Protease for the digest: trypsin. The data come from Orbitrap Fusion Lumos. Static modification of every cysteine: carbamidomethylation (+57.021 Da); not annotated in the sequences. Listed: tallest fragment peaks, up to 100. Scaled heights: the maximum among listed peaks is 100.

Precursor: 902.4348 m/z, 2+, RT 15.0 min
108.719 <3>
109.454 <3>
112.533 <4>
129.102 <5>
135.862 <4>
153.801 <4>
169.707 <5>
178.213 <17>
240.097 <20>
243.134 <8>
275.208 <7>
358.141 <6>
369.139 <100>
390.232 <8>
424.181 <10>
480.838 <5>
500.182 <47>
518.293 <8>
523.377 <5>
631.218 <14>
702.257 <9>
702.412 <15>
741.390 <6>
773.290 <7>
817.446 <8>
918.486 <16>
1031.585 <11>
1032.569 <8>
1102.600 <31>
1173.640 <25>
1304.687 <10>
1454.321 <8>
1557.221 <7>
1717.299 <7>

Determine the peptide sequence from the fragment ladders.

Precursor (2+) at m/z 902.4348: neutral mass 1802.855 Da.

y ladder (C-terminus first), start = water + proton (19.018):
y2 275.208: +256.190 = a mass that would fit K + K
y3 390.232: +115.024 = D
y4 518.293: +128.061 = Q
y6 702.412: +184.119 = a gap that fits A + L/I (order open)
y7 817.446: +115.034 = D
y8 918.486: +101.040 = T
y9 1031.585: +113.099 = L/I
y11 1173.640: +142.055 = a mass that would fit A + A
y12 1304.687: +131.047 = M
Last y ion to whole peptide (MH+): 499.18 = a stretch that the mass alone does not identify

b fragments, read from the N-terminus, starting with one proton (1.007):
b(n) 240.097: +239.090 = a stretch that the mass alone does not identify
b(n) 369.139: +129.042 = E
b(n) 500.182: +131.043 = M
b(n) 631.218: +131.036 = M
b(n) 702.257: +71.039 = A
b(n) 773.290: +71.033 = A

What the steps support is [gap 239.090]EMMAALTD[gap 184.119]QD[gap 256.190]; they leave the rest open. Any L could be I.

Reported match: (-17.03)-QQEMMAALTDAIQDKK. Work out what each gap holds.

The gap of 239.090 is (-17.03)-QQ, calculated 239.091.
The gap of 184.119 is AI, calculated 184.121.
The gap of 256.190 is KK, calculated 256.190.
Whole peptide: calculated 1802.854 Da, measured 1802.855.

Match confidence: 0.99
Marked peaks:
mz,ion
369.14,b3
500.18,b4
1102.60,y10
1173.64,y11
240.10,b2
918.49,y8
702.41,y6
631.22,b5
1031.59,y9
1304.69,y12
702.26,b6
390.23,y3
817.45,y7
518.29,y4
773.29,b7
275.21,y2
129.10,y1-18